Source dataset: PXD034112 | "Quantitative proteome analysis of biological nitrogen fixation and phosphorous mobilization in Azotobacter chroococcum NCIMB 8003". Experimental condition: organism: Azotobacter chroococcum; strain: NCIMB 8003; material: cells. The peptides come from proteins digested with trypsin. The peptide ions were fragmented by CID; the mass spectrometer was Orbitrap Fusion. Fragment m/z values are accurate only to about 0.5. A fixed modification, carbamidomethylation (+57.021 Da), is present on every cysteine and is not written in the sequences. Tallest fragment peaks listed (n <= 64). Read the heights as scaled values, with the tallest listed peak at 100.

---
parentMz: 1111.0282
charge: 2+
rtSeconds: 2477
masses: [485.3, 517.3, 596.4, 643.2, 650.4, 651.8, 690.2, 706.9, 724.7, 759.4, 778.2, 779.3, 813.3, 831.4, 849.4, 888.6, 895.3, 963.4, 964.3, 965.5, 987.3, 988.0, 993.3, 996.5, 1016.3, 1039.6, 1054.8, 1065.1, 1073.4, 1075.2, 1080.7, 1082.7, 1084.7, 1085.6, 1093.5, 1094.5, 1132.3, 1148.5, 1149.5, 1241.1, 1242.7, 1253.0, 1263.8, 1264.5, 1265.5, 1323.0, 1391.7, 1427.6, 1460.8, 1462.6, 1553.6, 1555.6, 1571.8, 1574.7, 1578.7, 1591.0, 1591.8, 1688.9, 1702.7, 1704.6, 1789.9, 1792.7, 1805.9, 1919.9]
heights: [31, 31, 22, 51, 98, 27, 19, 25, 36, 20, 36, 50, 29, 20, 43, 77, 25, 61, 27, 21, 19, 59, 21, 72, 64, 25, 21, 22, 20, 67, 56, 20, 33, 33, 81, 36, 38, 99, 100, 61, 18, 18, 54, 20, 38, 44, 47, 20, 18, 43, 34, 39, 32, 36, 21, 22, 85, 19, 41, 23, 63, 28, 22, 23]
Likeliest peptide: TEQASNGAAQDGQNAQFSLQR
Probability: 99%
Modified residues: none; Calculated monoisotopic mass: 2220.0155 Da; Precursor error: +11.8 ppm; Share of listed intensity explained: 24%; Bond coverage: 8 of 20; Order not shown by the fragments: T1-S5, N6-A8, Q10-D11, G12-Q13, F17-R21
Identified fragments:
m/z 517.3: b5
m/z 650.4: y5
m/z 759.4: b8
m/z 778.2: y6
m/z 813.3: b9-NH3
m/z 831.4: y7-H2O
m/z 849.4: y7
m/z 963.4: y8
m/z 964.3: y8 iso1
m/z 1073.4: b11
m/z 1148.5: y10
m/z 1391.7: y12
m/z 1462.6: y13
m/z 1553.6: b16-H2O